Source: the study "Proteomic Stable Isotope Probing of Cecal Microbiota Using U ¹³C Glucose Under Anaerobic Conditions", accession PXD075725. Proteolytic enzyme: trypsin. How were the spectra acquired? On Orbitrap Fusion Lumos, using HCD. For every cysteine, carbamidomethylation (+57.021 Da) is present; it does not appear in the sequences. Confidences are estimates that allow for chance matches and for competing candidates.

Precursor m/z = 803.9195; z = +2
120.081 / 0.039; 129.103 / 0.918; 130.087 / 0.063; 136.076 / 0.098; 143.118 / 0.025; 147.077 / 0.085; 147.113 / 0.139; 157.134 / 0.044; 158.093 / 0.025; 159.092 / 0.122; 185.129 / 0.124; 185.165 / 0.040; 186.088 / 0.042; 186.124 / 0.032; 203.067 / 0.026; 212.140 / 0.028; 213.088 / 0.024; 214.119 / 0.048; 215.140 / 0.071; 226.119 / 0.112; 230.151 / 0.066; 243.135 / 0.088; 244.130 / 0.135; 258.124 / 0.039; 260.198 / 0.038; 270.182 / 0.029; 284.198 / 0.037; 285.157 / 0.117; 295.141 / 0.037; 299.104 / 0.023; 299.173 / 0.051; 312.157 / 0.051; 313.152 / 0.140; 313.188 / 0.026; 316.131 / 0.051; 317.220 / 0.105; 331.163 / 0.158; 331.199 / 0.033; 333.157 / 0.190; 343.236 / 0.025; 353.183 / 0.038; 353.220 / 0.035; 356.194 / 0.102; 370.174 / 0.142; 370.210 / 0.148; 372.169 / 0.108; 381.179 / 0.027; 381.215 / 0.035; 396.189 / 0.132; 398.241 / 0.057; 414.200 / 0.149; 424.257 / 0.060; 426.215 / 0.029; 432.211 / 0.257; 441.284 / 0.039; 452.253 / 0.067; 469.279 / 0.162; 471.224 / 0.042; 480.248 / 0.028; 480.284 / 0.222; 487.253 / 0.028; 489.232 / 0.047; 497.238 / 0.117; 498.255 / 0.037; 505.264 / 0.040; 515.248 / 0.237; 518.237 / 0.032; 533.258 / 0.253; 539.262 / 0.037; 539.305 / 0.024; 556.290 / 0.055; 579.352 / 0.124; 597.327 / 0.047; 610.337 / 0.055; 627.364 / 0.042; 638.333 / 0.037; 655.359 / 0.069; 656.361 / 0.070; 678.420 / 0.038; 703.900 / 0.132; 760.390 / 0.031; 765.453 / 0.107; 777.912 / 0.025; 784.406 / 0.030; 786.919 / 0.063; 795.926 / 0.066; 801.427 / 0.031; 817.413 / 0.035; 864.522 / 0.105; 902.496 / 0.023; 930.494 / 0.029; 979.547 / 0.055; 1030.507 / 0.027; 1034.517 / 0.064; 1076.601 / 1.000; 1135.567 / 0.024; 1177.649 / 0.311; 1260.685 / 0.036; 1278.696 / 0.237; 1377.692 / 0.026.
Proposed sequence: TKLETPEQFESGLK
Certainty: fairly high, 90%
Runners-up: none
Modifications: none
Error: -0.3 ppm
Cleavages seen: 7 of 13
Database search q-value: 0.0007
Observed mass: 1605.824 Da
Residues whose order the peaks leave open: T1-K2, P6-S11
Peak annotations: 147.113 is y(1), 260.198 is y(2), 317.220 is y(3), 1034.517 is y(9), 1135.567 is y(10), 1377.692 is y(12), 230.151 is b(2), 343.236 is b(3), 129.103 is y(1)-18, 130.087 is y(1)-17, 212.140 is b(2)-18, 120.081 is immonium F